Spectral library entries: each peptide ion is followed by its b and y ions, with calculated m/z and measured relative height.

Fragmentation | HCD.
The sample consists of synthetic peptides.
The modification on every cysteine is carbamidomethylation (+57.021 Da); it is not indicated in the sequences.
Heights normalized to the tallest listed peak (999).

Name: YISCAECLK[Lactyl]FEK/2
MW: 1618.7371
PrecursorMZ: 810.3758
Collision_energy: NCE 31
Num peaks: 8
147.113 474 y1
276.155 186 y2
277.155 999 b2
364.187 249 b3
423.224 429 y3
524.217 14 b4
623.340 416 y4
736.424 266 y5

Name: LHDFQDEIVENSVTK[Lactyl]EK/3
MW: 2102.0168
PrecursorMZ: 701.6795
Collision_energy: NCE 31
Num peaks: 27
147.113 843 y1
251.150 253 b2
257.126 18 b4(2+)
289.163 115 y4(2+)
338.697 39 y5(2+)
366.177 73 b3
378.669 10 b6(2+)
439.235 135 y7(2+)
443.190 489 b7(2+)
476.271 300 y3
499.733 40 b8(2+)
513.246 127 b4
549.267 33 b9(2+)
577.319 614 y4
613.788 29 b10(2+)
641.304 221 b5
676.388 125 y5
756.331 255 b6
763.420 245 y6
877.463 513 y7
885.374 999 b7
998.458 667 b8
1006.505 614 y8
1097.526 139 b9
1105.573 188 y9
1218.658 25 y10
1226.569 27 b10

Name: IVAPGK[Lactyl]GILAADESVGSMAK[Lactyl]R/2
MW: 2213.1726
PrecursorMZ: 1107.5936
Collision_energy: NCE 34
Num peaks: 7
175.119 999 y1
213.160 813 b2
284.197 538 b3
1036.509 806 y9
1222.573 567 y11
1293.610 989 y12
1406.694 907 y13